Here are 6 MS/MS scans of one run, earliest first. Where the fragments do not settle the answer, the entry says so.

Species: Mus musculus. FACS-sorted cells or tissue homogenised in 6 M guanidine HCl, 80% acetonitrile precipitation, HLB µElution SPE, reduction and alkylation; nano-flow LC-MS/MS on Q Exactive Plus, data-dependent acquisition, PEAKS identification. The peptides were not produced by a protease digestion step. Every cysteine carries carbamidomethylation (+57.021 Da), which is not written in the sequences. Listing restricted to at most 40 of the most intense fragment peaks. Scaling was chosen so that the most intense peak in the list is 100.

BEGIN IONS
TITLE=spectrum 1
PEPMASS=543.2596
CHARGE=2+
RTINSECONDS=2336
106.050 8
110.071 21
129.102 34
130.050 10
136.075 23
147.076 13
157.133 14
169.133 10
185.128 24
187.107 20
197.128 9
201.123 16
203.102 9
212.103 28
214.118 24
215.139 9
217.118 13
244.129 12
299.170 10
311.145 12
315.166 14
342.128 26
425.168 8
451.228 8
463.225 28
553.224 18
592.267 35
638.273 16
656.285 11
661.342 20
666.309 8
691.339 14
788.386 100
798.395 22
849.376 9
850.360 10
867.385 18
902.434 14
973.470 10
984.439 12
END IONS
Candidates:
1. VNTPEDPNLS (95%)
Fragment ions:
| m/z | ion |
|---|---|
| 106.050 | y1 +S |
| 214.118 | b2 +VN |
| 315.166 | b3 +T |
| 656.285 | b6 +PED |
| 867.385 | b8 +PN |
| 201.123 | y2-H2O |
| 638.273 | b6-H2O |
| 849.376 | b8-H2O |
| 850.360 | b8-NH3 |

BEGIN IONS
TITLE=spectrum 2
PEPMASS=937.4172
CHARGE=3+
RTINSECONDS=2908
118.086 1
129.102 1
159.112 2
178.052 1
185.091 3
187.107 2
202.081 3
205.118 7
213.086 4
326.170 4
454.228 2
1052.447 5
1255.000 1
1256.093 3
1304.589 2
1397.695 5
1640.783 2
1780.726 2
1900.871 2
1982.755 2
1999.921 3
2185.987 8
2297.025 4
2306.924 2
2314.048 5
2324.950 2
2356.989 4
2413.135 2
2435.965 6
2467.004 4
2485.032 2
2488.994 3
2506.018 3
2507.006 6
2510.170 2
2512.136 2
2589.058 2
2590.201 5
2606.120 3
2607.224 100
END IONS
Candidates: no confident match

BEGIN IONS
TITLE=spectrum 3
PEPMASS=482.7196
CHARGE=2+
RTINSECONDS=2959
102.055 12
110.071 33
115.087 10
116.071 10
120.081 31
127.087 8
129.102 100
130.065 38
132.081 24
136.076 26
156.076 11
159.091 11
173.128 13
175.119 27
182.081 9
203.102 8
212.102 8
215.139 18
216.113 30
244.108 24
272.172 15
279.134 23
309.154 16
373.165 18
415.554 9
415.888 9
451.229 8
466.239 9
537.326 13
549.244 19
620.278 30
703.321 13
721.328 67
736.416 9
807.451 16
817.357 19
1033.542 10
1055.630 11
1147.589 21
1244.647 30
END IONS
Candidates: unassigned

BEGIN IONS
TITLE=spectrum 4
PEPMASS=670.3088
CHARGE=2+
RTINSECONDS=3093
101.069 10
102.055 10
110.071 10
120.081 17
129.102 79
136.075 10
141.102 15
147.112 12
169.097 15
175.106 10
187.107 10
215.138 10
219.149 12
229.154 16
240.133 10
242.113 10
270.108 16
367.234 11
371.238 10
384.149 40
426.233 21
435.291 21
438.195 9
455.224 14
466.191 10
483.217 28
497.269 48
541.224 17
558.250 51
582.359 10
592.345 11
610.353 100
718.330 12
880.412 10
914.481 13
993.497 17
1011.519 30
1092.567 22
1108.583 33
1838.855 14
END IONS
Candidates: no confident match

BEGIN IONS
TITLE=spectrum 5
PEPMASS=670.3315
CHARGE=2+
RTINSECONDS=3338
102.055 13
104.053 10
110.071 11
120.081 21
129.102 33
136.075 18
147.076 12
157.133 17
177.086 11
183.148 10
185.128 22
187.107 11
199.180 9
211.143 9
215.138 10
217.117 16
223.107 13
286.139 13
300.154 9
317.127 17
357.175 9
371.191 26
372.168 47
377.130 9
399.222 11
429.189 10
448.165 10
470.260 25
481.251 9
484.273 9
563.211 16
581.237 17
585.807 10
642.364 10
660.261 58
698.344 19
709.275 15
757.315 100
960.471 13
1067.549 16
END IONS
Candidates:
1. AIVDALPPPCESA (99%)
Fragment ions:
| m/z | ion |
|---|---|
| 177.086 | y2 +SA |
| 563.211 | y5 +PCE |
| 660.261 | y6 +P |
| 757.315 | y7 +P |
| 185.128 | b2 +AI |
| 399.222 | b4 +VD |
| 470.260 | b5 +A |
| 157.133 | a2 |
| 286.139 | int. VDA |
| 300.154 | int. DAL |
| 581.237 | int. PPPCE |
| 102.055 | imm. E |

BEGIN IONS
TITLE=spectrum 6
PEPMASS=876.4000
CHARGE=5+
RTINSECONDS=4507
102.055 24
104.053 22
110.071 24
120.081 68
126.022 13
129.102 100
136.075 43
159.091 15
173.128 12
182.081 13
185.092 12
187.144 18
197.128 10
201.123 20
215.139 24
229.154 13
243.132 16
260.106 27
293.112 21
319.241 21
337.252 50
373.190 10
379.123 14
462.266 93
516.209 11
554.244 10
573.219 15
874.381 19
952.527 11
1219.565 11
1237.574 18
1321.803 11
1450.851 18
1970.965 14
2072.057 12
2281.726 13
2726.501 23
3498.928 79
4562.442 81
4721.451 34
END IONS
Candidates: no reliable match